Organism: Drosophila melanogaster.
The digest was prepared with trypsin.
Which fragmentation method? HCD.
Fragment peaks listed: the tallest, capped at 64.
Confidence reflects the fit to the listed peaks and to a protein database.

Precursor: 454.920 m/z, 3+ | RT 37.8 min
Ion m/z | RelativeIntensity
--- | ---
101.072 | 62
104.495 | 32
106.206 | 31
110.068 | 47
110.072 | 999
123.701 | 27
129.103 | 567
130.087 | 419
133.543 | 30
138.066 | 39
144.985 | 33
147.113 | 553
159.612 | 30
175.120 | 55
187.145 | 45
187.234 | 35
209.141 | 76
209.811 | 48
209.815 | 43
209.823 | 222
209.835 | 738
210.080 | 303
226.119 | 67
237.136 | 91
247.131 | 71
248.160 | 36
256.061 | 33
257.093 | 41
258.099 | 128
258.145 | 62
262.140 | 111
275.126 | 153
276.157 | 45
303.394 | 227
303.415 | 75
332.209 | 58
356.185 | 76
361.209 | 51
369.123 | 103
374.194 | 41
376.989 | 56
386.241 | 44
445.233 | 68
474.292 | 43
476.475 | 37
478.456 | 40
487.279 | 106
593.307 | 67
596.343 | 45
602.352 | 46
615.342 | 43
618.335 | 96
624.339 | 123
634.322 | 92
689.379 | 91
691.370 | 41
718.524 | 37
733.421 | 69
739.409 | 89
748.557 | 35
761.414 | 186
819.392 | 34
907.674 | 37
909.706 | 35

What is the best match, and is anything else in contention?
HHVLHHQLVDK
Confidence in the match: 0.99

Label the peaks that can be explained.
110.072 imm H | 129.103 y1-H2O | 147.113 y1 | 130.087 y1-NH3 | 275.126 b2 | 624.339 b5 | 262.140 y2 | 487.279 b4 | 237.136 internal HV | 739.409 y6 | 209.141 internal HV-CO | 356.185 b3-H2O | 247.131 a2 | 445.233 b7 2+ | 101.072 imm Q | 361.209 y3 | 602.352 y5 | 596.343 a5 | 474.292 y4 | 374.194 b3 | 138.066 b2 2+